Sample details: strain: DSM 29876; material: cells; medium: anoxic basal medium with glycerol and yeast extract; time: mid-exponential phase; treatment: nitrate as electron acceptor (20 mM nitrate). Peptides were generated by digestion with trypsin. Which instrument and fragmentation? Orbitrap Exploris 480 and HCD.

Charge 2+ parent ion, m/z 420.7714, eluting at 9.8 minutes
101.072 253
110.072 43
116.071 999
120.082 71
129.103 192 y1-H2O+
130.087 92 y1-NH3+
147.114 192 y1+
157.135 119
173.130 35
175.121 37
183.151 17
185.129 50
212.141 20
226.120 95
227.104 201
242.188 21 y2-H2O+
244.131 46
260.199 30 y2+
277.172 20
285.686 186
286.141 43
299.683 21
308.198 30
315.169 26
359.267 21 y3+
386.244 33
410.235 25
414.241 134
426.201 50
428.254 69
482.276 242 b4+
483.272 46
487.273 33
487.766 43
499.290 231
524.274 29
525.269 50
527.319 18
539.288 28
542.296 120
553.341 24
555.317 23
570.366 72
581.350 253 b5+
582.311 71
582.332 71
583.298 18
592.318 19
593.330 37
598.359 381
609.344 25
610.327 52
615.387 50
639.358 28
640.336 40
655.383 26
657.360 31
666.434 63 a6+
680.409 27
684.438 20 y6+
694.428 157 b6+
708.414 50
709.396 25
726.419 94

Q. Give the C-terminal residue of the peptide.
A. The residue is lysine (K).

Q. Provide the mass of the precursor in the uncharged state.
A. The neutral mass is 839.528 Da, from (m/z − 1.00728) × 2.

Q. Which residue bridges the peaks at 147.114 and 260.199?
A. The two peaks differ by 113.085; this matches leucine or isoleucine (L/I), residue mass 113.084.

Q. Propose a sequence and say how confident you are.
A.
1. RPIDVIK | good
Looks chimeric with: ALKDAVQP [z=2] - y1+ 116.071, b2+ 185.129, y2+ 244.131, b4+ 428.254, b5+ 499.290, b6+ 598.359, y6+ 657.360, b7+ 726.419